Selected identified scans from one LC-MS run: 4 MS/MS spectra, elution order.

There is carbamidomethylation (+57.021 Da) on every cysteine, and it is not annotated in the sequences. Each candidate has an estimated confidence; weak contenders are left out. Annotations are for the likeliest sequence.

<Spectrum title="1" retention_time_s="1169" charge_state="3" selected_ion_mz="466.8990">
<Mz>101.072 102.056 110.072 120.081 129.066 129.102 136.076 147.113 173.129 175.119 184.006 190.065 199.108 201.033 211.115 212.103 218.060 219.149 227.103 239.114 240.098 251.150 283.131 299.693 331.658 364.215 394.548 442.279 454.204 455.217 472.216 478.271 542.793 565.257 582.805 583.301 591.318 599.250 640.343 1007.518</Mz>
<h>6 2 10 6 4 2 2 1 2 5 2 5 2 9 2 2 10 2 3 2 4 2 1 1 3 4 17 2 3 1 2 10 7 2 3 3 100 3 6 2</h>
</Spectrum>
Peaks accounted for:
mz,ion
102.056,imm(E)
175.119,y1
190.065,a2
199.108,internal PE-CO
218.060,b2
227.103,internal PE
299.693,y5²⁺
364.215,y6²⁺
394.548,y10³⁺
442.279,y4
455.217,internal PEVE
478.271,y8²⁺
542.793,y9²⁺
582.805,y10-NH3²⁺
591.318,y10²⁺
Rank 1: GCPEVEERPVAR - high, 99%
Matched intensity: 68%

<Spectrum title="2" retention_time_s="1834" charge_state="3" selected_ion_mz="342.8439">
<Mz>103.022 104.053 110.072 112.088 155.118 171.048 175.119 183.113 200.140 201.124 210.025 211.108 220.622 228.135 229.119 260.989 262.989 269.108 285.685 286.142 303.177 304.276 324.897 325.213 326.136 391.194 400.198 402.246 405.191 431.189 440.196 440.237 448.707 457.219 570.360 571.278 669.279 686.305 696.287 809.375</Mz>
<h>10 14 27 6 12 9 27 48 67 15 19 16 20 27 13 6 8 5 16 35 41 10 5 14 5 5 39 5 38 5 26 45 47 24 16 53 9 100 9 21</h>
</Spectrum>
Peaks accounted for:
mz,ion
104.053,imm(M)
110.072,imm(H)
112.088,imm(R-NH3)
175.119,y1
200.140,a2
201.124,internal LD-CO
211.108,b2-NH3
220.622,y3²⁺
228.135,b2
229.119,internal LD
269.108,internal MH
286.142,y4²⁺
303.177,y2
391.194,y6-H2O²⁺
400.198,y6²⁺
440.237,y3
448.707,y7-NH3²⁺
457.219,y7²⁺
571.278,y4
669.279,y5-NH3
686.305,y5
Rank 1: LNLDMHQR - high, 99%
Matched intensity: 69%

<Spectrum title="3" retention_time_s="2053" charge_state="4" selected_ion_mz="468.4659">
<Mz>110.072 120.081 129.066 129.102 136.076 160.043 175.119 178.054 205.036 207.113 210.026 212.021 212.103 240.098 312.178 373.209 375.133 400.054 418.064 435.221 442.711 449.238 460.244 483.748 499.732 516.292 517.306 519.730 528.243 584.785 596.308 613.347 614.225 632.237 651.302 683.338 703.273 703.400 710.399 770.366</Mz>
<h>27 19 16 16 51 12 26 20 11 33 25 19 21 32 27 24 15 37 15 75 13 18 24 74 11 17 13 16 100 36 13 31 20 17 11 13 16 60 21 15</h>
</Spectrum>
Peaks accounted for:
mz,ion
110.072,imm(H)
120.081,imm(F)
175.119,y1
240.098,b2-H2O
312.178,y2
375.133,internal MQD
442.711,y7²⁺
449.238,y3
499.732,y8²⁺
519.730,y9-NH3²⁺
528.243,y9²⁺
584.785,y10²⁺
596.308,y4
614.225,b5-H2O
632.237,b5
683.338,y5
703.273,b6
770.366,y6
Rank 1: EQMQDALGNNSSFHHR - high, 99%
Matched intensity: 41%

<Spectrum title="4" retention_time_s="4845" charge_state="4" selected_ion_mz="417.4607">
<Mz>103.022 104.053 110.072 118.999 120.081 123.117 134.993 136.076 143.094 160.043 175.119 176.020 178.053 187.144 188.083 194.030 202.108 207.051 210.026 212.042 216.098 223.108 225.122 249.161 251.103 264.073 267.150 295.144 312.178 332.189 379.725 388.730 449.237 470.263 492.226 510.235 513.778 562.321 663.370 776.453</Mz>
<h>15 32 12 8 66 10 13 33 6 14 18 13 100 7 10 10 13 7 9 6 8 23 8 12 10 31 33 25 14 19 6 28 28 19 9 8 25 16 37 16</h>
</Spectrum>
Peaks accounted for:
mz,ion
104.053,imm(M)
110.072,imm(H)
120.081,imm(F)
136.076,imm(Y)
175.119,y1
216.098,internal SQ
223.108,internal SY-CO
225.122,y3²⁺
251.103,internal SY
267.150,a2
295.144,b2
312.178,y2
332.189,y5²⁺
379.725,y6-H2O²⁺
388.730,y6²⁺
449.237,y3
470.263,y7²⁺
492.226,b4-H2O
510.235,b4
513.778,y8²⁺
562.321,y4
663.370,y5
776.453,y6
Rank 1: FFSQMSYLTIHHR - high, 99%
Matched intensity: 63%

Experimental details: The analysed material came from Homo sapiens. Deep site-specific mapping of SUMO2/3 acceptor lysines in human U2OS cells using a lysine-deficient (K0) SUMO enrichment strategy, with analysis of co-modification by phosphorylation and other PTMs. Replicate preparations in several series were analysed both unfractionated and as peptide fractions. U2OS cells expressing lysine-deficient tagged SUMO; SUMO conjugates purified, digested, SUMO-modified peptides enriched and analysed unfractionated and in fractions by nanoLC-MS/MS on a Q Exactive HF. The sample: strain: U2OS; material: cells; method: Q Exactive HF. The peptides result from digestion with trypsin. Method used for fragmentation: HCD.